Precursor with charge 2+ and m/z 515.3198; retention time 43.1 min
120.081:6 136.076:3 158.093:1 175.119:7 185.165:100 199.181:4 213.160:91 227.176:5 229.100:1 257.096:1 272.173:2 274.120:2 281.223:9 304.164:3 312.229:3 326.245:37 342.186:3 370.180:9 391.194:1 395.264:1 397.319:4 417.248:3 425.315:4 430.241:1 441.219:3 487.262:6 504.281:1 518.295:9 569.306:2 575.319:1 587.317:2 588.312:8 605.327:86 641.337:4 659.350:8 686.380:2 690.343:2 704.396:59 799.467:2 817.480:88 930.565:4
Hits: {"VLLVSTLQ[+0.9840]R": 0.99}
PTMs: deamidation on Q8; Intensity explained: 87%; Protein: Tectonin beta-propeller repeat-containing protein 2 (TECPR2, O15040); Protein positions: 184-192; Protein's organism: Homo sapiens; Measured neutral mass: 1028.625 Da; Order not shown by the fragments: none
Assignments: 185.165 a2, 213.160 b2, 817.480 y7, 605.327 y5, 704.396 y6, 326.245 b3, 518.295 y4, 175.119 y1, 227.176 internal LL, 930.565 y8, 397.319 a4, 425.315 b4, 199.181 internal LL-CO, 417.248 y3, 304.164 y2, 587.317 y5-H2O, 799.467 y7-H2O, 686.380 y6-H2O, 158.093 y1-NH3

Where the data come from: Sampled organism(s): Homo sapiens. The digestion used trypsin. The fragmentation method was HCD.